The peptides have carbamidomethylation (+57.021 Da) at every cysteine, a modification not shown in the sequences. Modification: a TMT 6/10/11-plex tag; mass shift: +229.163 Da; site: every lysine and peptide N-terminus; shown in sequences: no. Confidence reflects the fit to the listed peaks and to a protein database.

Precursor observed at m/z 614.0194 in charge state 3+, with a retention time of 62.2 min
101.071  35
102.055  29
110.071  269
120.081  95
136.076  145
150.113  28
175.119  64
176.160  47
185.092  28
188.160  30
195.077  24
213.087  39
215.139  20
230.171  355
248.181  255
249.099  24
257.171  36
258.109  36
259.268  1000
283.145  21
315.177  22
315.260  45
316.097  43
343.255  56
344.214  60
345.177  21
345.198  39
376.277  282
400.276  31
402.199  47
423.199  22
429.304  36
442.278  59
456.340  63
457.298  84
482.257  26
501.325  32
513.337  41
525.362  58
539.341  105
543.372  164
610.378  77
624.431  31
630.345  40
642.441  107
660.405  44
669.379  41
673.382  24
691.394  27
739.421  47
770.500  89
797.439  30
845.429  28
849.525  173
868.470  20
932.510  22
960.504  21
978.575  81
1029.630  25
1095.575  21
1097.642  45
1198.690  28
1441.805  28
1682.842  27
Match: LLSVQTTEEAYK
Est. probability: 0.99
Not ruled out: -
Theoretical neutral mass: 1839.0395 Da; Error: -1.7 ppm; Explained intensity: 34%; Bonds covered: 10 of 11; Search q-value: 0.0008; Source protein: PTS system mannose-specific EIIBCA component (manP, O31645); Residues: 633-644; Measured neutral mass: 1839.036 Da; Stretches of unproven order: none
Fragment matches: 376.277 y1; 539.341 y2; 610.378 y3; 739.421 y4; 868.470 y5; 343.255 b1; 456.340 b2; 543.372 b3; 642.441 b4; 770.500 b5; 525.362 b3-18; 624.431 b4-18; 315.260 a1; 101.071 Imm-Q; 102.055 Imm-E; 136.076 Imm-Y; 230.171 cleaved tag

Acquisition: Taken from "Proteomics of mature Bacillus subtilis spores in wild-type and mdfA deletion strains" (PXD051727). The specimen is from Bacillus subtilis PY79. Conditions of this sample: strain: PY79; material: mature spores; extract: high pH reversed-phase peptide fraction; fraction: 4. The proteins underwent trypsin digestion. Acquisition instrument: Orbitrap Fusion.